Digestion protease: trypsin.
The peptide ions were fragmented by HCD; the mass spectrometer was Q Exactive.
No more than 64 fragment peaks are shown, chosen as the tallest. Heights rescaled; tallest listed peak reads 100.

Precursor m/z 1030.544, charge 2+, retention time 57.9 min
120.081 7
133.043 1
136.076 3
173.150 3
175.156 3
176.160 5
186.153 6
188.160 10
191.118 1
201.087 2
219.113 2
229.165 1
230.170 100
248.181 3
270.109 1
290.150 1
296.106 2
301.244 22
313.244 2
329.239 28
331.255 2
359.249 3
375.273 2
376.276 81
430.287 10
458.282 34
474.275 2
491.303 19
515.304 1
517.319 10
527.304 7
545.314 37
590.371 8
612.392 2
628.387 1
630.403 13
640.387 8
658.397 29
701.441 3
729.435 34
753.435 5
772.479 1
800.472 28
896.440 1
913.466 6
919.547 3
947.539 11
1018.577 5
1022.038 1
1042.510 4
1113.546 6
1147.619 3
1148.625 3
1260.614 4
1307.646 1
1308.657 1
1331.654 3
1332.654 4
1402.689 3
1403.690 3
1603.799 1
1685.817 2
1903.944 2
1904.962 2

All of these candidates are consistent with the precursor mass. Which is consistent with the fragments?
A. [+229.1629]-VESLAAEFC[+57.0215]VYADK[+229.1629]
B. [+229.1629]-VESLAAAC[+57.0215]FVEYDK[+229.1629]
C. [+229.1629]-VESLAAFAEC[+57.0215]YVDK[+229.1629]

C - [+229.1629]-VESLAAFAEC[+57.0215]YVDK[+229.1629].

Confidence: 0.99
Assignments: 120.081 is immonium F, 133.043 is immonium C(cam), 136.076 is immonium Y, 191.118 is internal-AF-CO, 201.087 is internal-AE, 219.113 is internal-AF, 230.170 is cleaved tag, 290.150 is internal-AAF, 301.244 is a1, 329.239 is b1, 359.249 is y1-NH3, 376.276 is y1, 430.287 is a2, 458.282 is b2, 474.275 is y2-NH3, 491.303 is y2, 517.319 is a3, 527.304 is b3-H2O, 545.314 is b3, 590.371 is y3, 630.403 is a4, 640.387 is b4-H2O, 658.397 is b4, 701.441 is a5, 729.435 is b5, 753.435 is y4, 772.479 is a6, 800.472 is b6, 896.440 is y5-NH3, 913.466 is y5, 919.547 is a7, 947.539 is b7, 1018.577 is b8, 1022.038 is precursor-NH3^2, 1042.510 is y6, 1113.546 is y7, 1147.619 is b9, 1148.625 is b9+i, 1260.614 is y8, 1307.646 is b10, 1308.657 is b10+i, 1331.654 is y9, 1332.654 is y9+i, 1402.689 is y10, 1403.690 is y10+i